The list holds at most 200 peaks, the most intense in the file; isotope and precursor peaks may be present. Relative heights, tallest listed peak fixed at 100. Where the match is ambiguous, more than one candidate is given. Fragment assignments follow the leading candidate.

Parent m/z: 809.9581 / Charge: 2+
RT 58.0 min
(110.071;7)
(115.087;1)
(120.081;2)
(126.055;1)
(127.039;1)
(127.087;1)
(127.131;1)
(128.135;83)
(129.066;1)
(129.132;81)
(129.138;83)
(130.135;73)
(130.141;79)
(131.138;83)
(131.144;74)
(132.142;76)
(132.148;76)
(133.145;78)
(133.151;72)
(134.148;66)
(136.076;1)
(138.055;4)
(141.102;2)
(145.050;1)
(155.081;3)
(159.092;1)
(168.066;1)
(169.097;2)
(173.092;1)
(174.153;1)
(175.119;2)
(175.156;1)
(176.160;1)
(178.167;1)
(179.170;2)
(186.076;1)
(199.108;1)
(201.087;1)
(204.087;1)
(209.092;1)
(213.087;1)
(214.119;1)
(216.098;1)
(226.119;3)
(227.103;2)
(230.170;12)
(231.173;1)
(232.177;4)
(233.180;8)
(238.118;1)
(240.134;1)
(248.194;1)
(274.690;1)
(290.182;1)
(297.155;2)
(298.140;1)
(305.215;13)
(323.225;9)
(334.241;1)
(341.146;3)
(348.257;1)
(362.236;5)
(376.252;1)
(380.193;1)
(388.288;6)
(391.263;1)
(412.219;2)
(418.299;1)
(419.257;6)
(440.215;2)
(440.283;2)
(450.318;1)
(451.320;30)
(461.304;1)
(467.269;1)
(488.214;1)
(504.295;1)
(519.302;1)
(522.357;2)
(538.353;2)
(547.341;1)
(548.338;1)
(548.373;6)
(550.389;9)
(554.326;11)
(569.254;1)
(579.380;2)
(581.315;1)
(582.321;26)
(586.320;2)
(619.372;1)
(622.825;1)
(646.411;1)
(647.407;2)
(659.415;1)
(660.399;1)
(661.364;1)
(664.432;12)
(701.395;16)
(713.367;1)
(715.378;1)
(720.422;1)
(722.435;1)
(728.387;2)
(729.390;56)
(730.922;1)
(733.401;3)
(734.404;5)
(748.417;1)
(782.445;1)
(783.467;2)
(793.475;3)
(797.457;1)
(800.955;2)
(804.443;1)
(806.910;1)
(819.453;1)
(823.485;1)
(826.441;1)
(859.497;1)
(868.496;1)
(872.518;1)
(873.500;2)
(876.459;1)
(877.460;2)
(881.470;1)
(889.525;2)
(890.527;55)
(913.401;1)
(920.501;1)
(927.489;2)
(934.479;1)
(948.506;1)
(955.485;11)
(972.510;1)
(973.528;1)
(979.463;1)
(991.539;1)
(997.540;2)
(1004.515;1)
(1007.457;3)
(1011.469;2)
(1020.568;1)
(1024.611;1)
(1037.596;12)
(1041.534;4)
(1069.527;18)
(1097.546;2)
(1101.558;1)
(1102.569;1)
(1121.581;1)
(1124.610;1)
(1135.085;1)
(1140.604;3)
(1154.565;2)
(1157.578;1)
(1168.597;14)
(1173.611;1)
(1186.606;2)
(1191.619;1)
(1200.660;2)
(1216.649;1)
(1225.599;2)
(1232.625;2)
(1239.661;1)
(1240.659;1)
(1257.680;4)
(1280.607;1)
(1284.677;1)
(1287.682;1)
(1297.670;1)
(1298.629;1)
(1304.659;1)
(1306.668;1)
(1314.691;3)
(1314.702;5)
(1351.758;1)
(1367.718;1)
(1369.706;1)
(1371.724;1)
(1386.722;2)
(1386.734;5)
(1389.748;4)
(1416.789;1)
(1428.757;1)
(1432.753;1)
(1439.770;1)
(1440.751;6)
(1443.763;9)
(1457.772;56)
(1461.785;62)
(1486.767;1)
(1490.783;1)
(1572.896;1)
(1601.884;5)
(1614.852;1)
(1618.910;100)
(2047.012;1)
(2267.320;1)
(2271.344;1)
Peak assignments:
* 120.081 = F immonium
* 127.131 = reporter ion
* 128.135 = reporter ion
* 129.132 = reporter ion
* 129.138 = reporter ion
* 130.135 = reporter ion
* 130.141 = reporter ion
* 131.138 = reporter ion
* 131.144 = reporter ion
* 132.142 = reporter ion
* 132.148 = reporter ion
* 133.145 = reporter ion
* 133.151 = reporter ion
* 134.148 = reporter ion
* 136.076 = Y immonium
* 305.215 = intact tag
* 334.241 = a1
* 341.146 = internal PEN
* 362.236 = b1
* 391.263 = a2
* 419.257 = b2
* 440.215 = internal PENV
* 451.320 = y1
* 488.214 = internal FPEN
* 519.302 = y6++
* 550.389 = y2
* 554.326 = a3
* 582.321 = b3
* 647.407 = y3-NH3
* 664.432 = y3
* 701.395 = a4
* 729.390 = b4
* 793.475 = y4
* 800.955 = precursor-H2O++
* 826.441 = b5
* 872.518 = y5-H2O
* 873.500 = y5-NH3
* 890.527 = y5
* 927.489 = a6
* 955.485 = b6
* 1020.568 = y6-NH3
* 1037.596 = y6
* 1041.534 = a7
* 1069.527 = b7
* 1140.604 = a8
* 1168.597 = b8
* 1200.660 = y7
* 1239.661 = y8-H2O
* 1240.659 = y8-H2O 13C
* 1257.680 = y8
* 1618.910 = precursor
Plausible peptides:
#1 [TMTpro]-GGYFPENVK[TMTpro]	very strong, 99%
Mods: a TMTpro tag on the N-terminus and a TMTpro tag on K9; Molecular formula: C63[13C]14H117N13[15N]4O20; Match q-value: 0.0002; From protein: Protein flightless-1 homolog (Flii, Q5RKI5); Position in protein: 22-30; Taxon: Rattus norvegicus; Measured neutral mass: 1617.902 Da

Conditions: Material from Rattus norvegicus was analysed. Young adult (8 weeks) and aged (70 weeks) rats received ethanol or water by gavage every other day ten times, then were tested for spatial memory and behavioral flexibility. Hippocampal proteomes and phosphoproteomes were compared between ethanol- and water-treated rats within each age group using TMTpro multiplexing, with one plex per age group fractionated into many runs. Sample conditions: material: hippocampus; time: aged (70 weeks old at start); tmt mix: ethanol gavage and water gavage rats; fraction: 6. Digestion of the proteins employed trypsin. Mass spectrometer used: Q Exactive HF.